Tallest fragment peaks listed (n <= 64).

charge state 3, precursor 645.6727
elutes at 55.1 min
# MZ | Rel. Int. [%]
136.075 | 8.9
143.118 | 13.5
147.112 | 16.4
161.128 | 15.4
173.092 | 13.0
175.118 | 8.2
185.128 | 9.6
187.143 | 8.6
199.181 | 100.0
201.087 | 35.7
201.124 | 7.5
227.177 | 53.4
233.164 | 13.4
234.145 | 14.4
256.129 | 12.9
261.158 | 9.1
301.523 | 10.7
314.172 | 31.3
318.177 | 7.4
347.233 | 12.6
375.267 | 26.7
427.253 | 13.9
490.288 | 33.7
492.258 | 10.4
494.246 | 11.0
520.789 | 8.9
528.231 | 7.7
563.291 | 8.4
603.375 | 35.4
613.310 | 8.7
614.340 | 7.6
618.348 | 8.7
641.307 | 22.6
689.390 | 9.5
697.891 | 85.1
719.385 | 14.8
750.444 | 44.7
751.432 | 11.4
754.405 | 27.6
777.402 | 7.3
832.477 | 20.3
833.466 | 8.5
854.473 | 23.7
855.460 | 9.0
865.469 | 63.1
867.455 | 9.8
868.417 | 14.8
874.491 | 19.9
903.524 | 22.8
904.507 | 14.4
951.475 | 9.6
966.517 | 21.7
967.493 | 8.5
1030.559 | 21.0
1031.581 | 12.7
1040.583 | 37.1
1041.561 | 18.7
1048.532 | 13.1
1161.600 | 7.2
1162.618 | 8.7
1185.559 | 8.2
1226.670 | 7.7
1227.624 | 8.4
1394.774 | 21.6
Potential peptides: no reliable match
Neutral mass: 1933.996 Da

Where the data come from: The sample originates from Homo sapiens. Sample details: material: kidney biopsy, formalin-fixed paraffin-embedded; clinical group: focal segmental glomerulosclerosis (children). Digestion: trypsin. Fragmentation was carried out by HCD, with Q Exactive HF as the instrument.